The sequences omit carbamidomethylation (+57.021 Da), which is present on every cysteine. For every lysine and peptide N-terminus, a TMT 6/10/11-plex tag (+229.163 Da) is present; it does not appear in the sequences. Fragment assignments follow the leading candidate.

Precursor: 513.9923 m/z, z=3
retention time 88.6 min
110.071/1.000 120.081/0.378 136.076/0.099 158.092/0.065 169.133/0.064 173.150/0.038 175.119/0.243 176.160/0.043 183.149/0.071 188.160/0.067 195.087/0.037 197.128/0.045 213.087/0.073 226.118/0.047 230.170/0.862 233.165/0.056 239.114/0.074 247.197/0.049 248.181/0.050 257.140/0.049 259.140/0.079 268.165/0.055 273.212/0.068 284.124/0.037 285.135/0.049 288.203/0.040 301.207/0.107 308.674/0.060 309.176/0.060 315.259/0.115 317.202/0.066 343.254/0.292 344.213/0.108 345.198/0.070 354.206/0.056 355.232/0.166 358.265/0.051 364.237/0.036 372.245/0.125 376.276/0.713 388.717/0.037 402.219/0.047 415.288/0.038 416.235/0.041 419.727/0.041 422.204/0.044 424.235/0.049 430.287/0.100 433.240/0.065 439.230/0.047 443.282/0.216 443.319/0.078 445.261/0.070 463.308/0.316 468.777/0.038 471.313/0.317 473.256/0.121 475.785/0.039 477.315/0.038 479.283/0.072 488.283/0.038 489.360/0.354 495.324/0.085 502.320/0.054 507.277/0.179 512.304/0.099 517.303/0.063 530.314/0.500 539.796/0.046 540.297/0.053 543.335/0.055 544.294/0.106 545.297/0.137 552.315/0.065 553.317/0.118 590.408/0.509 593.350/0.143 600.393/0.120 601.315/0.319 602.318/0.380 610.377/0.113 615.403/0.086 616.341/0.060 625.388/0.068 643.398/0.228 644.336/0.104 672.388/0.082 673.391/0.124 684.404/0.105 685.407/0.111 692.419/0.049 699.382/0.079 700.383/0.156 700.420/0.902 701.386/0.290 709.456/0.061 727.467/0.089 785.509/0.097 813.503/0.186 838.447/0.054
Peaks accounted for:
y1+ +K	376.276
y2+ +I	489.360
y3+ +T	590.408
y4+ +H	727.467
y4++	364.237
b1+ +A	301.207
b2+ +A	372.245
b3+ +A	443.282
b4+ +S	530.314
b5+ +L	643.398
b6+ +G	700.420
b7+ +I	813.503
b8++ +H	475.785
y1-H2O+	358.265
y4-H2O+	709.456
y4-H2O++	355.232
b4-H2O+	512.304
b5-H2O+	625.388
b9-H2O++	517.303
a1+	273.212
a3+	415.288
a4+	502.320
a5+	615.403
a7+	785.509
imm. H	110.071
cleaved tag	230.170
Peptide call: AAASLGIHTIK
ID confidence: very high, 99%
Modifications: only the fixed ones | Chemical formula: C64[13C]8H124N16[15N]2O18 | Monoisotopic mass: 1538.9550 Da | Mass error: +0.0 ppm | Intensity explained: 48% | Bonds covered: 10 of 10 | Precursor neutral mass: 1538.955 Da | Order taken from the database: none
Probably co-isolated: DGAAGVHFIYTR (3+), giving y1+ 175.119, b2+ 402.219, y3+ 439.230, b3+ 473.256, b4+ 544.294, y4+ 552.315, b5+ 601.315, y5+ 699.382, b6+ 700.383

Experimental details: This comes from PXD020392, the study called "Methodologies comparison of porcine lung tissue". Species of origin: Sus scrofa domesticus. Recorded for this sample: material: lung tissue; tmt mix: control and hydrogen sulfide inhalation lung samples; fraction: fraction 4. Protein digestion was performed with trypsin. The instrument was Orbitrap Fusion Lumos, and the fragmentation method was HCD.